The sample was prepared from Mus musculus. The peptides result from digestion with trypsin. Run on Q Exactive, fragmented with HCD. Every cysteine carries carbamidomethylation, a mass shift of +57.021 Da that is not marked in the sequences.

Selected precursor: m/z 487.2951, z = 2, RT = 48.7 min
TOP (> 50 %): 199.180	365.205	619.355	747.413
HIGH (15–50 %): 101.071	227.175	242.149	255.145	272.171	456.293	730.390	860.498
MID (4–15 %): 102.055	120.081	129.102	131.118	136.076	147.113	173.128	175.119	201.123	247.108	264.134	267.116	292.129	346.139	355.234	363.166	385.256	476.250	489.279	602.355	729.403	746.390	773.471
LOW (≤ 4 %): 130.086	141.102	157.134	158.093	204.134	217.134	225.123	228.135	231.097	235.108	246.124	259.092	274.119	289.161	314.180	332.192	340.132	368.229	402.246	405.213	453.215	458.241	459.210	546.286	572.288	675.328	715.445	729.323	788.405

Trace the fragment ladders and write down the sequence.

The precursor ion at m/z 487.2951 carries charge 2+, so its neutral mass is 972.576 Da.

y ions, from the C-terminus, starting at water plus a proton (19.018):
y1 175.119: +156.101 = R
y2 272.171: +97.052 = P
y3 385.256: +113.085 = L/I
y4 456.293: +71.037 = A
y5 619.355: +163.062 = Y
y6 747.413: +128.058 = Q
y7 860.498: +113.085 = L/I
From the final y ion to the full peptide (MH+): 113.08 = L/I

Stepping through the b ions from the N-terminus, beginning from a proton (1.007):
b2 227.175: +226.168 = perhaps L/I + L/I
b3 355.234: +128.059 = Q

Spectrum assigned to ILQYALPR (calc. 972.576 Da). Note that the steps do not separate L from I.

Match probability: 99%
Matched peaks:
747.413	y6
199.180	a2
619.355	y5
272.171	y2
456.293	y4
227.175	b2
101.071	immonium Q
255.145	y2-NH3
730.390	y6-NH3
860.498	y7
242.149	internal LQ
385.256	y3
175.119	y1
355.234	b3
136.076	immonium Y
264.134	internal QY-CO
363.166	internal QYA
292.129	internal QY
476.250	internal LQYA
235.108	internal YA
368.229	y3-NH3
158.093	y1-NH3
405.213	internal LQY